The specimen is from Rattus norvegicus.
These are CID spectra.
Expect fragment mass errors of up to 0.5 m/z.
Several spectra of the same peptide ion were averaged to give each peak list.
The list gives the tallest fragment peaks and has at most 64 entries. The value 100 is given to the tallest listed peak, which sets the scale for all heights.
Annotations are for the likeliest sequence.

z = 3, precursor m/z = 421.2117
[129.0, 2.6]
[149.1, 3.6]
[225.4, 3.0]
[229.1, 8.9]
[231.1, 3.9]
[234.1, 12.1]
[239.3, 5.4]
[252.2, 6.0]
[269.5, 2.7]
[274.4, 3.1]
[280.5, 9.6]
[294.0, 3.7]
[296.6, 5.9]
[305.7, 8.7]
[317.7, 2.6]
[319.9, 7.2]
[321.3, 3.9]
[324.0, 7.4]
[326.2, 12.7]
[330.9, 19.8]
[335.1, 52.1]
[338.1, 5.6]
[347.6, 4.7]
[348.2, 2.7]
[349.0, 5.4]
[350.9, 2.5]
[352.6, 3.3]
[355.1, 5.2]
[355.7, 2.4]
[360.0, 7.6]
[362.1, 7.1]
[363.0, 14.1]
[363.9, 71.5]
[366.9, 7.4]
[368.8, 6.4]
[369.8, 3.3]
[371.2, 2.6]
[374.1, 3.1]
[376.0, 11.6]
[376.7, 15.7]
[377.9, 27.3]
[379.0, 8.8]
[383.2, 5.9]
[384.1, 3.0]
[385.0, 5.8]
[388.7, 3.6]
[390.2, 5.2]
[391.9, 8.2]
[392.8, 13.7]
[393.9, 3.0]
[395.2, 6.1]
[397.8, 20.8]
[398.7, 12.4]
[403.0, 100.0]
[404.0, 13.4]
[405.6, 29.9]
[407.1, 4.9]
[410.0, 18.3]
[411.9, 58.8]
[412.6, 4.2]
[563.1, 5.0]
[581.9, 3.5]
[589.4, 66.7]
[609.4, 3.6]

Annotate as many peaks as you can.
229.1	b4²⁺
234.1	y2
326.2	b3
335.1	b6²⁺
363.9	b7²⁺
403.0	y9²⁺

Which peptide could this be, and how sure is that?
HSTMIVGGTGSSK (95%)

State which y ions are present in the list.
y2 and y9.

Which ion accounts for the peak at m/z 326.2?
m/z 326.2 is due to b3, that is, the first 3 residues (HST), charge 1+.